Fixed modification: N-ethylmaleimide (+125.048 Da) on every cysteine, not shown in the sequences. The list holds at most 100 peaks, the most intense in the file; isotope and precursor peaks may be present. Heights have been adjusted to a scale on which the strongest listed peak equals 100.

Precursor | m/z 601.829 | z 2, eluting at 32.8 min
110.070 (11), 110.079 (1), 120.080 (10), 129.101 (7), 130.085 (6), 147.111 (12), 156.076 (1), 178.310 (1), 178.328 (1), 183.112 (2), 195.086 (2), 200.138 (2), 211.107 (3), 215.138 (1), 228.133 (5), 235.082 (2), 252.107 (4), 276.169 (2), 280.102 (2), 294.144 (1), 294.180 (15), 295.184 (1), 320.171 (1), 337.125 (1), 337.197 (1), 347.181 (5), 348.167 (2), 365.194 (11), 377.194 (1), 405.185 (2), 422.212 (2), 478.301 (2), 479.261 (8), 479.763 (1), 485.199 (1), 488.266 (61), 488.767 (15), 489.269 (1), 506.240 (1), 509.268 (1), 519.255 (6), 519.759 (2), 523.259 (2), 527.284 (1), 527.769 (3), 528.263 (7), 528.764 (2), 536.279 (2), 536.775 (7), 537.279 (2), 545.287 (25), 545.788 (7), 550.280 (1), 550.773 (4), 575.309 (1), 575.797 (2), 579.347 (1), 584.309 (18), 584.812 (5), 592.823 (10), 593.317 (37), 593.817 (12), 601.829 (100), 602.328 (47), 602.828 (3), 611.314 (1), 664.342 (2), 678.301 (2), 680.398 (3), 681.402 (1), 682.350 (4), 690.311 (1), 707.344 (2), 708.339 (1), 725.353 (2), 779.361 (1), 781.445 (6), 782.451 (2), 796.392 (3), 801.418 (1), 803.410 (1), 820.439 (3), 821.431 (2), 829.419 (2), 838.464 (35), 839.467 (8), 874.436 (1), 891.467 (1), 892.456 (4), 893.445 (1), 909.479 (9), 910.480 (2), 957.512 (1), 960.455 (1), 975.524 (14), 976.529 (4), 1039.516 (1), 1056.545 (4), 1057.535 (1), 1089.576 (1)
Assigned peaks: y1 = 147.111, y2 = 294.180, y4 = 478.301, y5 = 579.347, y6 = 680.398, y7 = 781.445, y8 = 838.464, y9 = 975.524, y9²⁺ = 488.266, y10 = 1089.576, y10²⁺ = 545.287, b2 = 228.133, b3 = 365.194, b4 = 422.212, b5 = 523.259, b7 = 725.353, b9 = 909.479, b10 = 1056.545, y1-H2O = 129.101, y1-NH3 = 130.085, y2-H2O = 276.169, y8-NH3 = 821.431, y9-H2O = 957.512, y9-H2O²⁺ = 479.261, y10-H2O²⁺ = 536.279, y10-NH3²⁺ = 536.775, b2-NH3 = 211.107, b3-H2O = 347.181, b3-NH3 = 348.167, b4-NH3 = 405.185, b5-NH3 = 506.240, b7-H2O = 707.344, b7-NH3 = 708.339, b8-H2O = 820.439, b9-H2O = 891.467, b9-NH3 = 892.456, b10-NH3 = 1039.516, a2 = 200.138, a3 = 337.197, precursor-H2O²⁺ = 592.823, precursor-NH3²⁺ = 593.317, precursor²⁺ = 601.829, internal HG = 195.086, internal TL = 215.138, internal NH = 252.107, immonium H = 110.070, immonium F = 120.080, y2 13C = 295.184, y9-H2O²⁺ 13C = 479.763, y9²⁺ 13C = 488.767, y9²⁺ 13C2 = 489.269, y10-NH3²⁺ 13C = 537.279, y10²⁺ 13C = 545.788, precursor-NH3²⁺ 13C = 593.817, precursor²⁺ 13C = 602.328, precursor²⁺ 13C2 = 602.828, y6 13C = 681.402, y7 13C = 782.451, y8 13C = 839.467, b9 13C = 910.480, y9 13C = 976.529
Suggested sequence: INHGTTTLAFK
Probability: 99%
Theoretical neutral mass: 1201.6455 Da
Explained intensity: 86%
Backbone bonds with an ion: 9 of 10
Observed mass: 1201.643 Da

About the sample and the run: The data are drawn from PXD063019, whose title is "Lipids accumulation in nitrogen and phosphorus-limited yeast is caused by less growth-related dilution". Species listed for the study: Yarrowia lipolytica and Rhodotorula toruloides. The sample: strain: IFO0880; material: cells; method: label-free data-dependent acquisition, Orbitrap Fusion Lumos. The proteins had been digested by trypsin. Fragmentation by HCD.